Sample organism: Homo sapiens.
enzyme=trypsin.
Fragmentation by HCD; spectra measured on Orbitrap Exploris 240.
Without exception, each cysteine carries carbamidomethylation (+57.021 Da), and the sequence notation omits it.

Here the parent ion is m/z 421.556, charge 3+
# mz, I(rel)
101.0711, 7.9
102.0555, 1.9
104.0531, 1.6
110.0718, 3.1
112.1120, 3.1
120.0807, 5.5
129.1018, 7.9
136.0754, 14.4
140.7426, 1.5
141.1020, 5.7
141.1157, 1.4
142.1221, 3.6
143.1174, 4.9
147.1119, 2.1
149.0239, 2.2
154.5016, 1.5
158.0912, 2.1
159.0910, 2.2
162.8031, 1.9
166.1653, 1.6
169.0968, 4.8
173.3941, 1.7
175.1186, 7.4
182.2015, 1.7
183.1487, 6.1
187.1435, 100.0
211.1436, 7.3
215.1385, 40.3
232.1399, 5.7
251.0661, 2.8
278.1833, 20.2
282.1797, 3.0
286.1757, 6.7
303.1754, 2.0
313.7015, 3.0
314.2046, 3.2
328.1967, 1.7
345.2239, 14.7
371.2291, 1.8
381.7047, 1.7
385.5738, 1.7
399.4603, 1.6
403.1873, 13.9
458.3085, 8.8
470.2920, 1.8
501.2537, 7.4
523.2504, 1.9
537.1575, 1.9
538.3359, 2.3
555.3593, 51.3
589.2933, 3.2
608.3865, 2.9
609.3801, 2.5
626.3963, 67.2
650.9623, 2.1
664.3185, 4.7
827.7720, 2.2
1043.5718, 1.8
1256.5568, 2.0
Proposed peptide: DGPFGFSPIIGR
Assignment confidence: 90%
PTMs: none
Calculated mass: 1261.6455 Da
Cleavages seen: 5 of 11
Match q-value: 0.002
From protein: Neuropilin and tolloid-like protein 1 (NETO1, Q8TDF5)
Species: Homo sapiens
Neutral mass: 1261.646 Da
Order not shown by the fragments: D1-S7
What each peak is: Imm-F (120.0807), y1-NH3 (158.0912), y1 (175.1186), y2 (232.1399), y5²⁺ (278.1833), y3-NH3 (328.1967), y3 (345.2239), y4 (458.3085), y5-NH3 (538.3359), y5 (555.3593)